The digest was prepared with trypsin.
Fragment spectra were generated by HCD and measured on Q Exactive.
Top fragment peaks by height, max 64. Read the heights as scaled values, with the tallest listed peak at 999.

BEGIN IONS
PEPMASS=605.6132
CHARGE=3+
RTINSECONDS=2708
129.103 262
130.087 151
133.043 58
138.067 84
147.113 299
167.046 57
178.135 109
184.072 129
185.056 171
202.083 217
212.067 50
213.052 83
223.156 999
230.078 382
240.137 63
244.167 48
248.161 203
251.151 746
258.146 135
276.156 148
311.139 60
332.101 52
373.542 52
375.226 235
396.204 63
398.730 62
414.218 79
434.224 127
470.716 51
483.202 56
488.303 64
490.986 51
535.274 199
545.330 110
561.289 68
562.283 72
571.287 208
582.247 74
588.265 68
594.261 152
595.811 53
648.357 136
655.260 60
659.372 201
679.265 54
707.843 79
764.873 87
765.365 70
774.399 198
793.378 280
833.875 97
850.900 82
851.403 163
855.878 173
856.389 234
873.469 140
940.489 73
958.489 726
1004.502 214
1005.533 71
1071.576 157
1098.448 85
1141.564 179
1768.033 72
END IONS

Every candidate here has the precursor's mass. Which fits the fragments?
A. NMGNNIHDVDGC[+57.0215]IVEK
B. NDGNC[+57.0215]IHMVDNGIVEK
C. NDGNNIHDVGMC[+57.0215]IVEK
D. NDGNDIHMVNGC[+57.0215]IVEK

The answer is NDGNC[+57.0215]IHMVDNGIVEK, option B.

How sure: 0.99
Explained peaks: y1-18 at 129.10, y1-17 at 130.09, Imm-C(cam) at 133.04, y1 at 147.11, a2 at 202.08, b2-18 at 212.07, b2-17 at 213.05, b2 at 230.08, y2-18 at 258.15, y2 at 276.16, internal-GNC[+57.0215] at 332.10, y3 at 375.23, internal-HMVD at 483.20, y4 at 488.30, y5 at 545.33, y10-18^2+ at 562.28, y10^2+ at 571.29, b12-18^2+ at 655.26, y6 at 659.37, y12^2+ at 707.84, y13^2+ at 764.87, y7 at 774.40, y14^2+ at 793.38, y15^2+ at 850.90, y15^2+ isotope at 851.40, y8 at 873.47, y9 at 1004.50, y10 at 1141.56
Another precursor seems to contribute: HIYFITGETK/2 at m/z 604.82, with y2 at 248.16, b2 at 251.15, y4 at 434.22, y5 at 535.27, y6 at 648.36, y8 at 958.49, y9 at 1071.58